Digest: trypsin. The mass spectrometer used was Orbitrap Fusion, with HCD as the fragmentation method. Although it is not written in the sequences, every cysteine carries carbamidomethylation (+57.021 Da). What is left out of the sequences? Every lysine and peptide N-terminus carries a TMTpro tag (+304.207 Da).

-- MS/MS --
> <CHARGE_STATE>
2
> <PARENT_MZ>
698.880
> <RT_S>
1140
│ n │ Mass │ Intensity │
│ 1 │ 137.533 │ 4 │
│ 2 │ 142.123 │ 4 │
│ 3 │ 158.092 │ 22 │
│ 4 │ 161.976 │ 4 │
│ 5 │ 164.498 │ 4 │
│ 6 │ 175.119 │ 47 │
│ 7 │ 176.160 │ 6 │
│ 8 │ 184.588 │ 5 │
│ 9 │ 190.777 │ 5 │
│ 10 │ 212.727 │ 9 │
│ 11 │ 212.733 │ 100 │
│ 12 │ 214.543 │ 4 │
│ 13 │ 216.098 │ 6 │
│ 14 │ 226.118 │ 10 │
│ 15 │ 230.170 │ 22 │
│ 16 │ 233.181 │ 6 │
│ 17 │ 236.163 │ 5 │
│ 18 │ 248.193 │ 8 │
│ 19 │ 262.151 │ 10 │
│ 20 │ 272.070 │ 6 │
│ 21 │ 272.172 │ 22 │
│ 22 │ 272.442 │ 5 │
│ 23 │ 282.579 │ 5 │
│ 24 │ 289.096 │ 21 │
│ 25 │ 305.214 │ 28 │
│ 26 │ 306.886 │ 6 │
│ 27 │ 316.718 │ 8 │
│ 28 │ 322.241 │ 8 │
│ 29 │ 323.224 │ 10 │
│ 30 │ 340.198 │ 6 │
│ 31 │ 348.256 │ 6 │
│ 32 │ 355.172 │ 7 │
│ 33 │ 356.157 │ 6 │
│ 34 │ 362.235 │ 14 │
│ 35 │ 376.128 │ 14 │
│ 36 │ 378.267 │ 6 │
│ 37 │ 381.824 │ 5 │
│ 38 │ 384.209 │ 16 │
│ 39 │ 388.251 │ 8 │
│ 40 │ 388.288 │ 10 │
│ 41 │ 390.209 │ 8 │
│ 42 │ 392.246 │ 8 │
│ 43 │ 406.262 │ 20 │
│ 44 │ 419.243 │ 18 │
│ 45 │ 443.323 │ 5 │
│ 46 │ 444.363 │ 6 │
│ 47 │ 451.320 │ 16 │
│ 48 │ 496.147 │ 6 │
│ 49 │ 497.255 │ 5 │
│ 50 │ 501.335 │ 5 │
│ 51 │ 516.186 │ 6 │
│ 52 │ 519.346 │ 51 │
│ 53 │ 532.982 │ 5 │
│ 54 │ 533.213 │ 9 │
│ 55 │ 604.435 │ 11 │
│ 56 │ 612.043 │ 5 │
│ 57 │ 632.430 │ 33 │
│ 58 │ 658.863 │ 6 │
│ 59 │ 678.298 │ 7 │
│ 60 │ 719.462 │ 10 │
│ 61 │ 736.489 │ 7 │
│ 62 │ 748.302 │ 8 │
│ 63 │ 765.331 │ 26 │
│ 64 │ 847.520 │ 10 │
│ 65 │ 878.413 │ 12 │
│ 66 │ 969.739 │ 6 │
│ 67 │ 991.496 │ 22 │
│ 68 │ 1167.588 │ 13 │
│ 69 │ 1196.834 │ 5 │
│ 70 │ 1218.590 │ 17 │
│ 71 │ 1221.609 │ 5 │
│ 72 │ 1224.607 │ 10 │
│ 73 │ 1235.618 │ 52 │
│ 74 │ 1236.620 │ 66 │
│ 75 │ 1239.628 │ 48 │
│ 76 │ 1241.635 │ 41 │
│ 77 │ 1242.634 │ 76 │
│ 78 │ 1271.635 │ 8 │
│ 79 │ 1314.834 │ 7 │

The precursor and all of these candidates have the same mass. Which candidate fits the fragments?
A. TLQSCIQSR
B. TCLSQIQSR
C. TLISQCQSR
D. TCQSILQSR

TLISQCQSR (C). Ion matches (b and y): 7 for A, 5 for B, 12 for C and 5 for D.

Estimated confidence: near certain, 99%
Assignments: 519.346 [b2], 175.119 [y1], 632.430 [b3], 305.214 [tag ion], 765.331 [y6], 991.496 [y8], 158.092 [y1-NH3], 406.262 [b1], 376.128 [internal-SQC], 878.413 [y7], 604.435 [a3], 262.151 [y2], 719.462 [b4], 847.520 [b5], 533.213 [y4-NH3], 748.302 [y6-NH3], 390.209 [y3], 678.298 [y5], 378.267 [a1], 501.335 [b2-H2O]